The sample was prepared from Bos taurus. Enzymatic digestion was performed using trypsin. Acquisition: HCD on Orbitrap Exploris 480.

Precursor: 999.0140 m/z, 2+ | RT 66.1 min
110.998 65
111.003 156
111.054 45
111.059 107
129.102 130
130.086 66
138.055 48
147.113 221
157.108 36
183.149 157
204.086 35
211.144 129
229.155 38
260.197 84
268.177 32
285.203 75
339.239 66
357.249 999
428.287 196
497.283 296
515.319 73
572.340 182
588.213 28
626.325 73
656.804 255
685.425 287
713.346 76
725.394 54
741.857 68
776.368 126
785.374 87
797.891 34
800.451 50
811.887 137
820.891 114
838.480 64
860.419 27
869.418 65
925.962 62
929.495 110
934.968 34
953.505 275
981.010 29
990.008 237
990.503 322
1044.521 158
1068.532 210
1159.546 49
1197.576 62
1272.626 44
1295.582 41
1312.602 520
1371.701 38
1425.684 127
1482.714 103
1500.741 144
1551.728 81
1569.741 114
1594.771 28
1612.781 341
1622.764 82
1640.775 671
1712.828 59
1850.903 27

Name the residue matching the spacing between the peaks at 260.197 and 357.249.
The residue matching the gap of 97.052 is proline (P), residue mass 97.053.

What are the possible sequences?
RKPDEVLDDEDIGSAPLK
ID confidence: almost certain, 99%

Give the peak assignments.
y(1)-H2O+ (129.102), y(1)-NH3+ (130.086), y(1)+ (147.113), int. PL-CO (183.149), int. PL (211.144), y(2)+ (260.197), b(2)-NH3+ (268.177), b(2)+ (285.203), y(3)-H2O+ (339.239), y(3)+ (357.249), y(4)+ (428.287), b(4)+ (497.283), y(5)+ (515.319), y(6)+ (572.340), b(5)+ (626.325), b(11)++ (656.804), y(7)+ (685.425), b(12)++ (713.346), b(6)+ (725.394), b(13)++ (741.857), b(14)-H2O++ (776.368), b(14)++ (785.374), y(8)+ (800.451), b(15)-H2O++ (811.887), b(15)++ (820.891), b(7)+ (838.480), b(16)-H2O++ (860.419), b(16)++ (869.418), b(17)++ (925.962), y(9)+ (929.495), b(8)+ (953.505), precursor-H2O++ (990.008), precursor-NH3++ (990.503), y(10)+ (1044.521), b(9)+ (1068.532), y(11)+ (1159.546), b(10)+ (1197.576), y(12)+ (1272.626), b(11)-NH3+ (1295.582), b(11)+ (1312.602), y(13)+ (1371.701), b(12)+ (1425.684), b(13)+ (1482.714), y(14)+ (1500.741), b(14)-H2O+ (1551.728), b(14)+ (1569.741), a(15)+ (1612.781), b(15)-H2O+ (1622.764), b(15)+ (1640.775), y(16)+ (1712.828), b(17)+ (1850.903)

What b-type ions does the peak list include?
b2, b4, b5, b6, b7, b8, b9, b10, b11, b12, b13, b14, b15, b16 and b17.

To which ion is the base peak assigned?
m/z: 357.249 | Ion: y(3)+ | Description: the last 3 residues (PLK), charge 1+

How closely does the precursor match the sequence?
Against the calculated m/z of 999.0129, the error is +1.1 ppm.